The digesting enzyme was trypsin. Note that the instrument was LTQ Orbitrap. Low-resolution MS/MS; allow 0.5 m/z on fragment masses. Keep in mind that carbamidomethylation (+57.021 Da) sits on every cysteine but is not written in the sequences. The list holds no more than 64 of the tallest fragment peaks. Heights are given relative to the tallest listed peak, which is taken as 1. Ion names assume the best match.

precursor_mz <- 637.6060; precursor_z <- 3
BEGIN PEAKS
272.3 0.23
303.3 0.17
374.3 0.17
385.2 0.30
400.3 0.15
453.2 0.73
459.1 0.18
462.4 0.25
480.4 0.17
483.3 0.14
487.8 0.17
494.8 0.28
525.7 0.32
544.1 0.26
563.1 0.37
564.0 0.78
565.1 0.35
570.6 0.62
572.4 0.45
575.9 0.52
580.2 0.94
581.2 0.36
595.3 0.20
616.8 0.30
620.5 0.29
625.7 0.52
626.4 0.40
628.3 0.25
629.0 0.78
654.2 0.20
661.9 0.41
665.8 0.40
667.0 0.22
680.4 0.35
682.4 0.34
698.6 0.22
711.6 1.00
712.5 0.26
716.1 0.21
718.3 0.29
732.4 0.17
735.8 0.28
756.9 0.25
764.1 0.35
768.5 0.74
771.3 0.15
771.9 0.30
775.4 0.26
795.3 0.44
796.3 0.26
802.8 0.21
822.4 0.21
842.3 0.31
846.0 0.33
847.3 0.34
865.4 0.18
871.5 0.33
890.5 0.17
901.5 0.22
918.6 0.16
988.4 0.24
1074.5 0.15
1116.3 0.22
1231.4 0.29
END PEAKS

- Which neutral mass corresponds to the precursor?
  It comes to 1909.796 Da, via (m/z − 1.00728) × 3.

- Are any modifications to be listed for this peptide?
  Yes: phosphorylation on T14.

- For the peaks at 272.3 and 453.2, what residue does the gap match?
  The distance between the peaks is 180.9, which fits the residue mass of threonine (T) with phosphorylation, 181.0.

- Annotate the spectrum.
  272.3 y2 | 453.2 y3 | 680.4 y5 | 795.3 y6 | 462.4 y7++ | 544.1 y8++ | 572.4 y9++ | 654.2 y10++ | 682.4 y11++ | 764.1 y12++ | 842.3 y14++ | 385.2 b4 | 768.5 b7 | 988.4 b9 | 1231.4 b11 | 665.8 b12++ | 483.3 y4-H3PO4 | 771.3 b14-H3PO4++ | 494.8 b9++ or y8-H3PO4++ | 796.3 y6 isotope

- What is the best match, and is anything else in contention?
  NNGVYGYGYQDVQT(+79.97)PR, 99%

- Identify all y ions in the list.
  y2, y3, y5, y6, y7, y8, y9, y10, y11, y12 and y14.

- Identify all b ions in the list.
  b4, b7, b9, b11 and b12.

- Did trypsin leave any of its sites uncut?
  None.